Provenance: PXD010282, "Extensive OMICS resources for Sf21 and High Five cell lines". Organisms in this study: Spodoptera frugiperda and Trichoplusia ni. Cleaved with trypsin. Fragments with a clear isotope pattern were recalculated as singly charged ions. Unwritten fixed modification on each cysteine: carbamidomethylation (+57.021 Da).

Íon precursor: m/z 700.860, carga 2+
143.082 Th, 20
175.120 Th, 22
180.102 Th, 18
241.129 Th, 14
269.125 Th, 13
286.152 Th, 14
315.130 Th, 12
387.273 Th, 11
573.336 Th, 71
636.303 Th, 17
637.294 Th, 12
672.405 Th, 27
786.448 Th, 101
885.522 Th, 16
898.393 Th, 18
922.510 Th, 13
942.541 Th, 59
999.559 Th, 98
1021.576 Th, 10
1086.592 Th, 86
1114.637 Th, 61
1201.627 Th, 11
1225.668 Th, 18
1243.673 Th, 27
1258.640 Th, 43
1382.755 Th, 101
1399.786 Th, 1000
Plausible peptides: {"AAGDSGGVNVGELVR": "99%"}
Mods: none
Theoretical neutral mass: 1399.7056 Da
Share of listed intensity explained: 30%
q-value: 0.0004
Source protein: Ribosome-binding protein 1-like isoform X1 (LOC113504836, A0A7E5WSG9)
Location: 315-329
Neutral mass: 1399.705 Da
Specificity: one end was not made by the enzyme
Assignments: 143.082 (b2), 175.120 (y1), 315.130 (b4), 387.273 (y3), 573.336 (y5), 672.405 (y6), 786.448 (y7), 885.522 (y8), 942.541 (y9), 999.559 (y10), 1086.592 (y11), 1201.627 (y12), 1258.640 (y13)